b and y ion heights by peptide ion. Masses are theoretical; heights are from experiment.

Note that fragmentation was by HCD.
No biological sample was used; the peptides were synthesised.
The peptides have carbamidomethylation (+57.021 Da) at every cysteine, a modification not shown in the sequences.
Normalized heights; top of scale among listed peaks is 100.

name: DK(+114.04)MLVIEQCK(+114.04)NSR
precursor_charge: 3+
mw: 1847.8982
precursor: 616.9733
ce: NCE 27
data:
  175.119: 15  # y1
  262.151: 19  # y2
  309.670: 6  # y4++
  351.186: 3  # b5++
  358.172: 32  # b2
  376.194: 36  # y3
  389.685: 22  # y5++
  407.728: 5  # b6++
  453.714: 24  # y6++
  489.213: 34  # b3
  518.235: 30  # y7++
  574.777: 84  # y8++
  602.297: 43  # b4
  618.332: 56  # y4
  624.312: 60  # y9++
  680.854: 51  # y10++
  701.365: 89  # b5
  737.363: 14  # b10++
  746.374: 90  # y11++
  778.362: 100  # y5
  814.449: 43  # b6
  867.443: 4  # y12++
  906.421: 86  # y6
  943.492: 18  # b7
  1035.464: 67  # y7
  1071.550: 5  # b8
  1148.548: 28  # y8
  1247.616: 7  # y9

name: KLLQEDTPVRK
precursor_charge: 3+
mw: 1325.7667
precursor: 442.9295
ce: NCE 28
data:
  147.113: 3  # y1
  242.186: 3  # b2
  250.171: 42  # y4++
  300.695: 27  # y5++
  303.214: 4  # y2
  306.689: 1  # b5++
  355.270: 8  # b3
  358.208: 3  # y6++
  364.203: 2  # b6++
  402.282: 11  # y3
  414.727: 4  # b7++
  422.730: 2  # y7++
  483.329: 8  # b4
  486.759: 7  # y8++
  499.335: 100  # y4
  543.301: 18  # y9++
  590.838: 7  # b10++
  599.843: 17  # y10++
  600.383: 19  # y5
  612.372: 7  # b5
  715.410: 10  # y6
  727.398: 28  # b6
  828.446: 3  # b7
  844.452: 9  # y7
  972.511: 4  # y8

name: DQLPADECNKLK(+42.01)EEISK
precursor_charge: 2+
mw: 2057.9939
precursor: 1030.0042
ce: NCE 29
data:
  147.113: 4  # y1
  234.145: 20  # y2
  244.093: 100  # b2
  347.229: 8  # y3
  357.177: 16  # b3
  476.271: 9  # y4
  525.267: 1  # b5
  605.314: 9  # y5
  710.361: 6  # y11++
  767.875: 5  # y12++
  775.420: 9  # y6
  803.393: 4  # y13++
  851.919: 92  # y14++
  856.893: 2  # b14++
  888.504: 8  # y7
  908.461: 16  # y15++
  972.491: 3  # y16++
  1016.599: 3  # y8
  1130.642: 2  # y9
  1284.589: 4  # b11
  1290.672: 5  # y10
  1419.715: 4  # y11
  1454.694: 1  # b12
  1534.742: 5  # y12
  1583.737: 1  # b13
  1605.779: 3  # y13
  1702.832: 20  # y14

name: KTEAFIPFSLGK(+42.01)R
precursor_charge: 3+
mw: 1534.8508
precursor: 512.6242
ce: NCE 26
data:
  175.119: 3  # y1
  258.169: 5  # y4++
  301.685: 4  # y5++
  345.224: 2  # y2
  345.695: 2  # b6++
  394.221: 9  # b7++
  402.246: 48  # y3
  423.745: 94  # y7++
  430.230: 4  # b4
  480.287: 3  # y8++
  511.271: 3  # b9++
  515.330: 19  # y4
  577.298: 47  # b5
  602.362: 71  # y5
  690.382: 100  # b6
  749.430: 27  # y6
  787.435: 2  # b7
  846.483: 44  # y7
  934.503: 7  # b8
  1021.535: 7  # b9

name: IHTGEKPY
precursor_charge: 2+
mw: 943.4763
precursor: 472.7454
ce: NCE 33
data:
  182.081: 6  # y1
  251.150: 100  # b2
  279.134: 91  # y2
  297.150: 2  # y5++
  352.198: 12  # b3
  382.208: 4  # b7++
  416.203: 92  # y7++
  536.271: 5  # y4
  538.262: 4  # b5
  593.293: 17  # y5
  666.357: 5  # b6
  694.341: 51  # y6
  831.400: 4  # y7

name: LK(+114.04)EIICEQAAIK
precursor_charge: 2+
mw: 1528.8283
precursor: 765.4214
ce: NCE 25
data:
  147.113: 9  # y1
  260.197: 9  # y2
  331.234: 8  # y3
  356.229: 32  # b2
  402.271: 6  # y4
  485.272: 33  # b3
  530.330: 5  # y5
  564.790: 4  # b8++
  598.356: 25  # b4
  600.308: 7  # b9++
  635.827: 6  # b10++
  659.372: 7  # y6
  708.879: 37  # y11++
  711.440: 19  # b5
  819.403: 44  # y7
  871.471: 3  # b6
  932.487: 55  # y8
  1000.513: 4  # b7
  1045.571: 40  # y9
  1128.572: 3  # b8
  1174.614: 100  # y10
  1199.609: 6  # b9
  1270.646: 12  # b10
  1383.730: 9  # b11

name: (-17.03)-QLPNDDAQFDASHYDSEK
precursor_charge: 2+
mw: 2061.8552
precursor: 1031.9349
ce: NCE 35
data:
  147.113: 27  # y1
  225.123: 2  # b2
  276.155: 10  # y2
  322.176: 6  # b3
  363.187: 51  # y3
  436.219: 6  # b4
  478.214: 51  # y4
  526.220: 1  # y9++
  551.246: 10  # b5
  599.754: 4  # y10++
  641.278: 100  # y5
  663.784: 1  # y11++
  666.273: 17  # b6
  699.302: 4  # y12++
  737.310: 12  # b7
  756.815: 3  # y13++
  778.337: 56  # y6
  814.329: 3  # y14++
  865.369: 46  # y7
  871.350: 3  # y15++
  919.877: 19  # y16++
  936.406: 53  # y8
  1012.437: 3  # b9
  1051.433: 56  # y9
  1198.501: 68  # y10
  1326.560: 17  # y11
  1397.597: 23  # y12
  1422.592: 1  # b13
  1512.624: 11  # y13
  1585.655: 2  # b14
  1627.651: 8  # y14
  1700.682: 2  # b15
  1741.694: 6  # y15

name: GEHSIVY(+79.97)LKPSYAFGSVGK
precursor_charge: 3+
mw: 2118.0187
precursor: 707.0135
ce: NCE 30
data:
  147.113: 31  # y1
  204.134: 34  # y2
  324.130: 17  # b3
  411.162: 18  # b4
  447.256: 6  # y5
  506.759: 31  # y10++
  524.246: 9  # b5
  570.806: 7  # y11++
  594.325: 9  # y6
  623.315: 21  # b6
  798.397: 22  # y14++
  828.425: 18  # y8
  854.939: 7  # y15++
  866.344: 29  # b7
  898.455: 29  # y16++
  915.457: 27  # y9
  979.428: 39  # b8
  1012.510: 100  # y10
  1107.523: 8  # b9
  1140.605: 6  # y11

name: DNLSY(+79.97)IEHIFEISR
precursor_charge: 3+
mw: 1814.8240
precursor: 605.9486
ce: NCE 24
data:
  230.077: 31  # b2
  343.161: 5  # b3
  430.193: 1  # b4
  451.248: 2  # y7++
  504.278: 3  # y4
  515.769: 3  # y8++
  572.311: 5  # y9++
  651.346: 6  # y5
  693.826: 41  # y10++
  737.342: 100  # y11++
  764.430: 2  # y6
  793.884: 41  # y12++
  901.489: 2  # y7

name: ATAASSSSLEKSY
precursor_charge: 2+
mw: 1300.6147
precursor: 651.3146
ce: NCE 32
data:
  173.092: 86  # b2
  182.081: 30  # y1
  244.129: 69  # b3
  269.113: 44  # y2
  315.166: 39  # b4
  397.208: 56  # y3
  526.251: 28  # y4
  726.367: 23  # y6
  813.399: 41  # y7
  900.431: 80  # y8
  987.463: 100  # y9
  1058.500: 53  # y10
  1120.548: 19  # b12
  1129.537: 58  # y11

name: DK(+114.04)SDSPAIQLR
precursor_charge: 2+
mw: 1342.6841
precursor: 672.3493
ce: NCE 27
data:
  175.119: 5  # y1
  288.203: 6  # y2
  358.172: 31  # b2
  416.262: 22  # y3
  445.204: 15  # b3
  529.346: 5  # y4
  560.231: 11  # b4
  600.383: 3  # y5
  614.836: 18  # y10++
  647.263: 14  # b5
  697.436: 48  # y6
  784.468: 33  # y7
  815.353: 3  # b7
  899.495: 31  # y8
  928.437: 10  # b8
  986.527: 100  # y9
  1056.496: 3  # b9
  1169.580: 3  # b10

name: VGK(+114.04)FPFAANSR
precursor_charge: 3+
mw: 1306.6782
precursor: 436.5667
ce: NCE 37
data:
  157.097: 5  # b2
  175.119: 25  # y1
  262.151: 13  # y2
  376.194: 27  # y3
  399.235: 14  # b3
  447.231: 68  # y4
  518.268: 100  # y5
  546.303: 20  # b4
  665.337: 36  # y6
  762.389: 44  # y7
  790.425: 2  # b6
  909.458: 13  # y8

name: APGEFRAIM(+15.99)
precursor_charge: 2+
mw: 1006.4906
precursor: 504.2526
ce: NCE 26
data:
  166.053: 12  # y1
  169.097: 7  # b2
  226.119: 1  # b3
  279.137: 1  # y2
  355.161: 4  # b4
  420.208: 1  # y7++
  421.730: 3  # b8++
  468.734: 100  # y8++
  506.276: 2  # y4
  653.344: 9  # y5
  729.368: 1  # b7
  782.387: 2  # y6
  839.408: 24  # y7
  842.452: 6  # b8
  936.461: 2  # y8

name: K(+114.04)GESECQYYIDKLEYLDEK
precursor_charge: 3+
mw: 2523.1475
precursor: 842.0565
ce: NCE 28
data:
  147.113: 41  # y1
  276.155: 100  # y2
  300.167: 25  # b2
  391.182: 33  # y3
  429.209: 51  # b3
  504.266: 15  # y4
  516.241: 12  # b4
  519.279: 31  # y8++
  548.722: 21  # b8++
  630.253: 13  # b9++
  633.335: 15  # y10++
  645.284: 25  # b5
  667.330: 37  # y5
  714.866: 19  # y11++
  796.372: 63  # y6
  805.315: 16  # b6
  808.357: 12  # b12++
  864.898: 17  # b13++
  909.456: 52  # y7
  929.420: 15  # b14++
  933.373: 44  # b7
  940.443: 38  # y14++
  1037.551: 33  # y8
  1048.480: 69  # y16++
  1067.494: 12  # b16++
  1096.436: 37  # b8
  1113.001: 47  # y17++
  1125.007: 37  # b17++
  1141.512: 81  # y18++
  1152.578: 62  # y9
  1259.500: 28  # b9
  1265.662: 54  # y10
  1372.584: 23  # b10
  1428.726: 35  # y11